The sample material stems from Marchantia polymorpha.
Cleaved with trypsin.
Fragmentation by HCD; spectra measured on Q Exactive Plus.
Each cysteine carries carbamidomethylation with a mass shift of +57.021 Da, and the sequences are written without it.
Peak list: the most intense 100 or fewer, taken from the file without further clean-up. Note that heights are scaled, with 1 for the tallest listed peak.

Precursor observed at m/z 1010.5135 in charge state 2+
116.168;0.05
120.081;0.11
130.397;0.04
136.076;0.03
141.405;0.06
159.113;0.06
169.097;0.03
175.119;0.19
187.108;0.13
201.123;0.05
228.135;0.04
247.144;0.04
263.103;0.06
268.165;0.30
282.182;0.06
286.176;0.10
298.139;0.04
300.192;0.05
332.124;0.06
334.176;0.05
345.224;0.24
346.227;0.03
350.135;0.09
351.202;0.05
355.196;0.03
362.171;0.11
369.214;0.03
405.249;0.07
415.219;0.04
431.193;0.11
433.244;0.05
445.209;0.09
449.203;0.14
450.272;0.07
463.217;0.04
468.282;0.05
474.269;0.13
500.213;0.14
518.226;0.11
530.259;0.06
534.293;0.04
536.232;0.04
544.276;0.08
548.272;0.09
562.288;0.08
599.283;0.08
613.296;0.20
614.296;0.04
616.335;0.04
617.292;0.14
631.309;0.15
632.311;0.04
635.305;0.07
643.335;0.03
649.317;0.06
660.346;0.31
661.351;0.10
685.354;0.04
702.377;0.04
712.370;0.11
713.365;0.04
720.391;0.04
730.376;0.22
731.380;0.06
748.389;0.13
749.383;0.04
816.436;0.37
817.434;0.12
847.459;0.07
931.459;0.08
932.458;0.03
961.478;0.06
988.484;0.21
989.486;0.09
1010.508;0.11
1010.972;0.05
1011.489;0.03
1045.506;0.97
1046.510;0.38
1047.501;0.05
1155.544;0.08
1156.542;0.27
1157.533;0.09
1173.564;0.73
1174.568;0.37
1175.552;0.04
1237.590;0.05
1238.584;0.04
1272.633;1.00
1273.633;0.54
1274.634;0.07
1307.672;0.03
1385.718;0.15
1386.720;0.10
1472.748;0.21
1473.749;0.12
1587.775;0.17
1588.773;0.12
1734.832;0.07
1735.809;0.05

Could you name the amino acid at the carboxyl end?
That is arginine (R).

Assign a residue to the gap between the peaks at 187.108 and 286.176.
Gap of 99.068 observed, consistent with residue mass 99.068 for valine (V).

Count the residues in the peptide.
Its length is 19 residues.

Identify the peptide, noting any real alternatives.
VSVFDSIVQGGDGVWEGLR
Certainty: 0.99

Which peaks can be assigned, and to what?
1272.633 y12, 1045.506 y10, 1173.564 y11, 1273.633 y12 iso1, 1046.510 y10 iso1, 1174.568 y11 iso1, 816.436 y7, 660.346 y5, 268.165 b3-H2O, 1156.542 y11-NH3, 345.224 y3, 730.376 b7-H2O, 1472.748 y14, 988.484 y9, 175.119 y1, 1587.775 y15, 1385.718 y13, 617.292 b6-H2O, 449.203 int(SVFD), 748.389 b7, 474.269 y4, 187.108 b2, 1588.773 y15 iso1, 1473.749 y14 iso1, 817.434 y7 iso1, 120.081 F immonium, 1010.508 precursor++, 362.171 int(VFD), 1386.720 y13 iso1, 661.351 y5 iso1, 286.176 b3, 548.272 b5, 350.135 int(FDS), 989.486 y9 iso1, 931.459 y8, 1155.544 y11-H2O, 1734.832 y16, 847.459 b8, 1274.634 y12 iso2, 405.249 a4, 635.305 b6, 731.380 b7-H2O iso1, 530.259 b5-H2O, 263.103 int(FD), 332.124 int(FDS-H2O), 282.182 int(SIV-H2O), 159.113 a2, 300.192 int(SIV), 201.123 int(SI), 334.176 int(SVF), 433.244 b4, 463.217 int(FDSI), 415.219 int(DSIV), 720.391 a7, 247.144 int(VF), 228.135 int(VQ), 169.097 b2-H2O, 346.227 y3 iso1, 932.458 y8 iso1

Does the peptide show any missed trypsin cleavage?
No.

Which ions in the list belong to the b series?
b2, b3, b4, b5, b6, b7 and b8.